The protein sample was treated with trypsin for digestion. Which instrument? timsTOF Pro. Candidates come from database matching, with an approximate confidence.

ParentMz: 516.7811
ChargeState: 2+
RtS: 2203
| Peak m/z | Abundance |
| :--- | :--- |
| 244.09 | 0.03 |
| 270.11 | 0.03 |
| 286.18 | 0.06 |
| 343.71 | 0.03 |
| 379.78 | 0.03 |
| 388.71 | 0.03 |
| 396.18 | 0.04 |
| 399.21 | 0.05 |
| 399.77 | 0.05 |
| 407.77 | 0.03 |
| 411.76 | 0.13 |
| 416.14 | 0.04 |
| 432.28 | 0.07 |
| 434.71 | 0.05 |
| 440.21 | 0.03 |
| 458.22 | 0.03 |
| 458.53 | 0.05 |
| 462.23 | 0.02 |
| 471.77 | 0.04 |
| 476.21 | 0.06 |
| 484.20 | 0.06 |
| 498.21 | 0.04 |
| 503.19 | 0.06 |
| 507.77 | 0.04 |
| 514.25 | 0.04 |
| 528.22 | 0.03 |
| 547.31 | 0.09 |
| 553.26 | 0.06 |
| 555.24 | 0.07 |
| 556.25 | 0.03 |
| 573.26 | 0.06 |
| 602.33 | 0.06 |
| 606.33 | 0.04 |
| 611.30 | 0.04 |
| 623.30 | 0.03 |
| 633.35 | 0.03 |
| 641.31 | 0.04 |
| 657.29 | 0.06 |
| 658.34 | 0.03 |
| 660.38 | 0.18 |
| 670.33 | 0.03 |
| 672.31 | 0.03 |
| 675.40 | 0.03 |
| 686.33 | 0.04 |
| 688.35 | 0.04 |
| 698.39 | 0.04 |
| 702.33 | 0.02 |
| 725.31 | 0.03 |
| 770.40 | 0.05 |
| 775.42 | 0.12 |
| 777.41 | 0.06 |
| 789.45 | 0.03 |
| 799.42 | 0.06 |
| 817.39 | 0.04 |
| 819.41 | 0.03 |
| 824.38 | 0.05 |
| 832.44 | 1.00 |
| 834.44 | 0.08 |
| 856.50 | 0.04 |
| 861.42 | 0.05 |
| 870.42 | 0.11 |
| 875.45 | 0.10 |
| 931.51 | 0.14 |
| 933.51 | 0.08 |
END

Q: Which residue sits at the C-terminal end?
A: Lysine, written K.

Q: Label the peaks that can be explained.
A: 432.28 (y(4)), 547.31 (y(5)), 775.42 (y(7)), 832.44 (y(8)), 931.51 (y(9)), 702.33 (b(7)), 507.77 (parent-H2O^2)

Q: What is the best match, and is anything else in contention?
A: TVGN[Deamidated]IDTALK - 0.99

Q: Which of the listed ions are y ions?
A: y4, y5, y7, y8 and y9.